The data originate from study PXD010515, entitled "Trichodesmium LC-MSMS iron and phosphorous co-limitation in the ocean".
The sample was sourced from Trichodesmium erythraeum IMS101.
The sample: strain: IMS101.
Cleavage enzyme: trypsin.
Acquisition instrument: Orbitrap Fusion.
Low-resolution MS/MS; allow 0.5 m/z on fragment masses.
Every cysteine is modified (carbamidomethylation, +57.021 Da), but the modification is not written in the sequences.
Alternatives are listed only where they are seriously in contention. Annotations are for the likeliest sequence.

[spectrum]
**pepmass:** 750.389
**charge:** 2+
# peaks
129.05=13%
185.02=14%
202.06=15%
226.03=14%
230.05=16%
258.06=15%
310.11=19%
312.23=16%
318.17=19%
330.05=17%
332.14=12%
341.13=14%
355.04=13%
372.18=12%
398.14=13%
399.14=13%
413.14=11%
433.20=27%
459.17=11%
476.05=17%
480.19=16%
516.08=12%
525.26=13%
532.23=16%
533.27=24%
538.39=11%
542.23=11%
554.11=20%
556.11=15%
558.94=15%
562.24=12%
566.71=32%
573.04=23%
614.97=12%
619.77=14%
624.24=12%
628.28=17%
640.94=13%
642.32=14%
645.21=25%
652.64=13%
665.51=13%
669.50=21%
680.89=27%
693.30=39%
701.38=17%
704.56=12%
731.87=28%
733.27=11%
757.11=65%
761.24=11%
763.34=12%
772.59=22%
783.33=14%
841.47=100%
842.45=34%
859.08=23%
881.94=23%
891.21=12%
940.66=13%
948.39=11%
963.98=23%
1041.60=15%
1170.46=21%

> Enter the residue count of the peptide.
Number of residues: 14.

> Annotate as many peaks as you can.
y(1)-H2O at 129.05, b(2)-NH3 at 185.02, b(2) at 202.06, y(3) at 318.17, b(3) at 330.05, y(4) at 433.20, b(4) at 459.17, y(5) at 532.23, b(5)-H2O at 542.23, y(6)-NH3 at 628.28, b(6)-NH3 at 642.32, y(6) at 645.21, y(8) at 841.47, y(8) iso1 at 842.45, y(10) at 1041.60, y(11) at 1170.46

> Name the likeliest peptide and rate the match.
SNQETVPVIVDGNK (99%)

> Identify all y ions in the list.
y3, y4, y5, y6, y8, y10 and y11.

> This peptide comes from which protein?
Glutathione S-transferase-like (Tery_4017, Q10XI9), residues 51 to 64.

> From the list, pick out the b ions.
b2, b3 and b4.

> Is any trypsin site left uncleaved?
Missed sites: 0.